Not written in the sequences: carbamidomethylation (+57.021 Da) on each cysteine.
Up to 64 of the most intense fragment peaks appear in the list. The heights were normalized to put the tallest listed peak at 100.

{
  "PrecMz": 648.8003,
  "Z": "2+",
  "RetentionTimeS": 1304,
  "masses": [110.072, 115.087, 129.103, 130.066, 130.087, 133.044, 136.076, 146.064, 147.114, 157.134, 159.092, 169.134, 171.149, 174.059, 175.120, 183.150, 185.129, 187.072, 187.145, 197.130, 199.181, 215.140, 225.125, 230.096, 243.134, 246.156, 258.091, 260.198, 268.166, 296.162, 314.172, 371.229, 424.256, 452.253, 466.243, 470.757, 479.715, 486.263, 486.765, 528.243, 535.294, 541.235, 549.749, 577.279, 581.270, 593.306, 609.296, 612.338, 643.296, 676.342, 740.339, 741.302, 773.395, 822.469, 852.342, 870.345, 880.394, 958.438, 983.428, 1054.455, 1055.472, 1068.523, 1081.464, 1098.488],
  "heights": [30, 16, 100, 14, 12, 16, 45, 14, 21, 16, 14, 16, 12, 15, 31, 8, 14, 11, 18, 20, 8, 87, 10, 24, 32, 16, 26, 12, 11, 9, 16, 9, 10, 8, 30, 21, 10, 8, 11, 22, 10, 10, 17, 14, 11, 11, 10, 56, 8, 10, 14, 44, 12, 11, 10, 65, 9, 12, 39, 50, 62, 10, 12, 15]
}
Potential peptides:
1. ELALECDYQR | firm, 99%
Explained intensity: 32% | Bonds covered: 7 of 9 | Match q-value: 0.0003 | Source protein: Atypical kinase COQ8A, mitochondrial (COQ8A, Q8NI60) | Residues: 401-410
Fragment assignments:
imm C(cam): 133.04
imm Y: 136.08
y1: 175.12
a2: 215.14
b2-18: 225.13
b2: 243.13
b3-18: 296.16
b3: 314.17
y3: 466.24
y4: 581.27
y5: 741.30
y6: 870.35
y7: 983.43

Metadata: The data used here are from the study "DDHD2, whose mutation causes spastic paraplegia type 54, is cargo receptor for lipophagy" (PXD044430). Sample: Homo sapiens. Sample details: strain: 293T; material: cell lysate; genotype: FLAG-DDHD2 overexpression; treatment: oleic acid; extract: anti-FLAG immunoprecipitation. Enzyme used for proteolysis: trypsin. Mass spectrometer Orbitrap Fusion Lumos, fragmentation HCD.